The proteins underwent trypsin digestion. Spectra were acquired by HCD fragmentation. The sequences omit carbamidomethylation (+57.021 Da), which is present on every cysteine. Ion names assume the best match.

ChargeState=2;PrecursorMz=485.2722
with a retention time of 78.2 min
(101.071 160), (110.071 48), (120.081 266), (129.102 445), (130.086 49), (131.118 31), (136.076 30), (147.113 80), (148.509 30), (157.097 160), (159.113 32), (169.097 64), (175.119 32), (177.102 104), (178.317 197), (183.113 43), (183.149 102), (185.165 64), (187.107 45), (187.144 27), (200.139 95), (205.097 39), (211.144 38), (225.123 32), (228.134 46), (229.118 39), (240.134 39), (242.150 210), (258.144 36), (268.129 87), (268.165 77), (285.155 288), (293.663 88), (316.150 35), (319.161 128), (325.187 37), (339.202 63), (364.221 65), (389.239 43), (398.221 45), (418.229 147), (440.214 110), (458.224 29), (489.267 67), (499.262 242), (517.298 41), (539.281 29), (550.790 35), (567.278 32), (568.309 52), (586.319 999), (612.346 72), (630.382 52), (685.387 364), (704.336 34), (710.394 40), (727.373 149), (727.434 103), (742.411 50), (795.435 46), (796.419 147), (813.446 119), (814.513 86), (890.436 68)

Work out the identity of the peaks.
147.113 (y1+) | 319.161 (y3+) | 418.229 (y4+) | 489.267 (y5+) | 586.319 (y6+) | 293.663 (y6++) | 685.387 (y7+) | 813.446 (y8+) | 157.097 (b1+) | 285.155 (b2+) | 130.086 (y1-NH3+) | 568.309 (y6-H2O+) | 795.435 (y8-H2O+) | 796.419 (y8-NH3+) | 398.221 (y8-H2O++) | 268.129 (b2-NH3+) | 129.102 (a1+) | 169.097 (PA internal) | 200.139 (QV-CO internal) | 228.134 (QV internal) | 268.165 (VPA internal) | 325.187 (QVP internal) | 440.214 (PAVGD internal) | 101.071 (Q immonium)

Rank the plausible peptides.
[Carbamyl]-IQVPAVGDK
Certainty: strong
Other candidates: none

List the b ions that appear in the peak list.
b1 and b2.

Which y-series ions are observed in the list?
y1, y3, y4, y5, y6, y7 and y8.

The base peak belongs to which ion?
The identity of the m/z 586.319 peak is y6+: the last 6 residues (PAVGDK), charge 1+.